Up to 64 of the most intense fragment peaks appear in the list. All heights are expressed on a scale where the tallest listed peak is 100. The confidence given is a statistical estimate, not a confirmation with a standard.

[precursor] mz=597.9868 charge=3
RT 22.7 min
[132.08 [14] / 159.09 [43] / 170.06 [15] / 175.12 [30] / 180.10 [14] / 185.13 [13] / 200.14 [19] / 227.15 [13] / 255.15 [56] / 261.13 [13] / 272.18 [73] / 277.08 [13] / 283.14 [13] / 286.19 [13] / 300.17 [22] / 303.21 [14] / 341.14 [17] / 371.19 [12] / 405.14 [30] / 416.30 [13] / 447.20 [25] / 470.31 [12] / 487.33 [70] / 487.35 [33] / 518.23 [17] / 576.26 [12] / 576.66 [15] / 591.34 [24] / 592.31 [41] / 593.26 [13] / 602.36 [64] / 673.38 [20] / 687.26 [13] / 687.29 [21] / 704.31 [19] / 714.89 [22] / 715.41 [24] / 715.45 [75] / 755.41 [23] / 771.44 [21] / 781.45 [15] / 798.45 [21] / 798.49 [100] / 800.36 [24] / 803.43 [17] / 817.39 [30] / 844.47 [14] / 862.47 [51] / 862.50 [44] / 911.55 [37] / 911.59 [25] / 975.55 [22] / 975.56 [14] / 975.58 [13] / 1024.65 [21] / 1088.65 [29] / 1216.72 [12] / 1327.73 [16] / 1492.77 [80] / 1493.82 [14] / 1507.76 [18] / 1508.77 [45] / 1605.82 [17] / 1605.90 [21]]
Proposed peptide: WLM[Oxidation]EQLIM[Oxidation]IDALKR
Est. probability: 0.99
Could also be: none
Molecular formula: C80H134N20O22S2 | Calculated mass: 1790.9423 Da | Precursor error: -2.1 ppm | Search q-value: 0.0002 | Observed mass: 1790.939 Da
Fragment annotation:
y7-CH4SO: 798.49
y12: 1492.77
y6: 715.45
a2: 272.18
y4: 487.33
y5: 602.36
y7: 862.47
immonium W: 159.09
precursor-NH3³⁺: 592.31
y1: 175.12
M[Oxidation]EQ internal: 405.14
b6: 817.39
y9: 1088.65
b3: 447.20
b6-NH3: 800.36
b2: 300.17
y13: 1605.90
y9-CH4SO: 1024.65
y13-CH4SO²⁺: 771.44
b5-NH3: 687.29
y11²⁺: 673.38
y3-NH3²⁺: 200.14
b5: 704.31
LM[Oxidation]EQ internal: 518.23
y13²⁺: 803.43
y11-H2O: 1327.73
precursor-CH4SO³⁺: 576.66
y8: 975.56
y2: 303.21
y7-H2O: 844.47
AL internal: 185.13
y3: 416.30
LM[Oxidation] internal: 261.13
M[Oxidation]E internal: 277.08
y2-NH3: 286.19
b4: 576.26
y10: 1216.72
y4-NH3: 470.31
EQL internal: 371.19

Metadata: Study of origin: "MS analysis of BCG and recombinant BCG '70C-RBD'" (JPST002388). The sample: organism: Mycobacterium bovis BCG; medium: Sauton medium; extract: SDS-PAGE gel band, in-gel trypsin digest. For digestion, trypsin was used. The data come from TripleTOF 5600.